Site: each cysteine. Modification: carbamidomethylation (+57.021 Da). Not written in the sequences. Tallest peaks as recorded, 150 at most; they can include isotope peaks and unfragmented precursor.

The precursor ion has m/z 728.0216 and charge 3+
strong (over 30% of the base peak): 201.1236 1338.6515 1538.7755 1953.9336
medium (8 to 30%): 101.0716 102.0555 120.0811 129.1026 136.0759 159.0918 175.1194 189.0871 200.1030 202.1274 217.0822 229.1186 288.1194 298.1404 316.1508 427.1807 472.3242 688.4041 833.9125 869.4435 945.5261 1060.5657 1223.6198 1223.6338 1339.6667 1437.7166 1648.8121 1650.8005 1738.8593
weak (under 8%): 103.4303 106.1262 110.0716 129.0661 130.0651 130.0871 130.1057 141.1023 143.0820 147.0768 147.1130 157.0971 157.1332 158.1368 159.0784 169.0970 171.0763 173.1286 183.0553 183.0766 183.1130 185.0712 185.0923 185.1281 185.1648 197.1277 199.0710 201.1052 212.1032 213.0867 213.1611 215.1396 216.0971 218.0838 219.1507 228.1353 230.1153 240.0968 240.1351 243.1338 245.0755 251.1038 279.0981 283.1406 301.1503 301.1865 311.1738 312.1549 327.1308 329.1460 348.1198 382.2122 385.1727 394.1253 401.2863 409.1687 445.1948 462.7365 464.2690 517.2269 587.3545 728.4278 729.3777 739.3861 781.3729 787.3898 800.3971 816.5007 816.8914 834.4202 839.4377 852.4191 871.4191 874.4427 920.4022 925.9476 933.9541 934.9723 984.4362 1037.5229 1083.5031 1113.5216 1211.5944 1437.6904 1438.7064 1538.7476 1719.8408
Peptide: DLSEAQTVDYDEKTDALLR, very strong, 99%
Formula: C92H148N24O37 | Precursor mass error: -0.3 ppm | Bond coverage: 16 of 18 | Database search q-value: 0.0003
Peak annotations: 201.1236 -> a2, 1538.7755 -> y13, 1338.6515 -> y11, 1953.9336 -> y17, 136.0759 -> Y immonium, 1437.7166 -> y12, 229.1186 -> b2, 217.0822 -> int SE, 1648.8121 -> y14-H2O, 472.3242 -> y4, 1223.6198 -> y10, 869.4435 -> y15^2+, 1060.5657 -> y9, 833.9125 -> y14^2+, 175.1194 -> y1, 688.4041 -> y6, 189.0871 -> int SE-CO, 298.1404 -> b3-H2O, 316.1508 -> b3, 202.1274 -> a2 13C, 101.0716 -> Q immonium, 288.1194 -> int SEA, 945.5261 -> y8, 200.1030 -> int AQ, 427.1807 -> b4-H2O, 102.0555 -> E immonium, 301.1503 -> int AQT, 1719.8408 -> y15-H2O, 212.1032 -> int QT-H2O, 279.0981 -> int DY, 199.0710 -> int SE-H2O, 834.4202 -> y14^2+ 13C, 283.1406 -> int AQT-H2O, 587.3545 -> y5, 230.1153 -> int QT, 157.1332 -> int AL-CO, 251.1038 -> int DY-CO, 401.2863 -> y3, 445.1948 -> b4, 245.0755 -> int DE, 201.1052 -> int AQ 13C, 329.1460 -> int EAQ, 816.5007 -> y7, 933.9541 -> y16^2+, 464.2690 -> y8-H2O^2+, 185.1281 -> int AL, 218.0838 -> int SE 13C, 394.1253 -> int DYD

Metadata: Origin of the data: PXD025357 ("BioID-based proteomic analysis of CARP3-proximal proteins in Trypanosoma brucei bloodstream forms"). The sample derives from Trypanosoma brucei. Recorded for this sample: material: cells; time: bloodstream form. The enzyme used for digestion was trypsin. Acquisition was done on Q Exactive. These are deconvoluted peaks, so an ion of higher charge, the precursor included, can appear at its 1+ m/z.